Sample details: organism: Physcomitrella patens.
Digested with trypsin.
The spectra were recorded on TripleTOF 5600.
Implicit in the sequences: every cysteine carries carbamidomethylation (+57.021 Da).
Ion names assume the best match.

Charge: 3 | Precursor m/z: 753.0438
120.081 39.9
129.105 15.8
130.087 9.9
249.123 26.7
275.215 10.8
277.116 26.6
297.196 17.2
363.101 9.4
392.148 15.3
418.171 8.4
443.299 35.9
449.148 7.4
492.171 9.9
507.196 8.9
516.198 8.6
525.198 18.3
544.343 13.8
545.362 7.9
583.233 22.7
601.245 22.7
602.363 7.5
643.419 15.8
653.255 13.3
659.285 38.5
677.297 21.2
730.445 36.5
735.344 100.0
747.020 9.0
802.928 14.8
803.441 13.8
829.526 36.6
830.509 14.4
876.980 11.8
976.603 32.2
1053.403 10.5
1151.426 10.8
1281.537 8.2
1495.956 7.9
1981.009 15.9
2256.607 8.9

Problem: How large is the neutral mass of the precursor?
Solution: That works out to 2256.110 Da: (m/z − 1.00728) × 3.

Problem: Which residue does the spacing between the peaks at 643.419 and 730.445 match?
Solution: It works out to 87.026, which fits serine (S) (residue mass 87.032).

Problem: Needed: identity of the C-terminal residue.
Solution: Residue: lysine (K).

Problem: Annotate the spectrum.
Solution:
120.08 F immonium
829.53 y8
730.45 y7
443.30 y4
249.12 a2
277.12 b2
1981.01 y18
643.42 y6
392.15 b3
802.93 y15(2+)
544.34 y5
653.26 b5
1151.43 b10-17
130.09 y1-17
492.17 int DNFD
1281.54 b11
602.36 y11(2+)

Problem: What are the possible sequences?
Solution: FEDNFDATNNLFVSVTPAKK, secure, 99%

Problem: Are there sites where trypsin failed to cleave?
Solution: 1 left uncut: after K19.